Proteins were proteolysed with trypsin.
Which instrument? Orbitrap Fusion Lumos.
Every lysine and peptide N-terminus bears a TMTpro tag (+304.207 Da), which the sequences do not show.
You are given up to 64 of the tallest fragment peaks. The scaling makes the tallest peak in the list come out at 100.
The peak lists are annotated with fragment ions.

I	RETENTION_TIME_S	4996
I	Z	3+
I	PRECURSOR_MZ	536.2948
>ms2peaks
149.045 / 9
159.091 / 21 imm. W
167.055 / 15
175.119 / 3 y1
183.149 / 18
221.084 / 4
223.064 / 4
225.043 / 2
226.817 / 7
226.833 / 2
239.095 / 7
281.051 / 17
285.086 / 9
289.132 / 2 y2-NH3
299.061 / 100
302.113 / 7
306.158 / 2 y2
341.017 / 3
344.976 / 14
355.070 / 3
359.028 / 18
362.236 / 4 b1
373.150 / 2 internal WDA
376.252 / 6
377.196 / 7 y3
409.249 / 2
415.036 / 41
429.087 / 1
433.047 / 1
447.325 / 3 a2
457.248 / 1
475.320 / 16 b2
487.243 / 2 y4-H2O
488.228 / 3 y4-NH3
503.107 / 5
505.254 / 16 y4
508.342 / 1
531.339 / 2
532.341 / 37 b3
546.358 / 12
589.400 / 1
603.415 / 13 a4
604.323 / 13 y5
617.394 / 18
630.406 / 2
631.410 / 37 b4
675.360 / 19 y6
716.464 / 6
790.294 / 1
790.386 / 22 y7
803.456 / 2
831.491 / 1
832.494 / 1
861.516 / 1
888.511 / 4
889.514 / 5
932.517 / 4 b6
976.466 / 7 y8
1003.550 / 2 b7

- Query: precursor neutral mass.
  The expression (m/z − 1.00728) × 3 evaluates to 1605.863 Da.

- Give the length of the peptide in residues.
  Peptide length = 12 residues.

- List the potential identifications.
  #1 GLGVWDAVQAMR - 99%

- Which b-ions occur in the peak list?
  b1, b2, b3, b4, b6 and b7.

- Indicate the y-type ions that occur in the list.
  y1, y2, y3, y4, y5, y6, y7 and y8.

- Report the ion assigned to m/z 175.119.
  m/z 175.119 represents y1, namely the last residue (R), charge 1+.

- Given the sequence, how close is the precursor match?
  The calculated m/z is 536.2947, so the error is +0.2 ppm.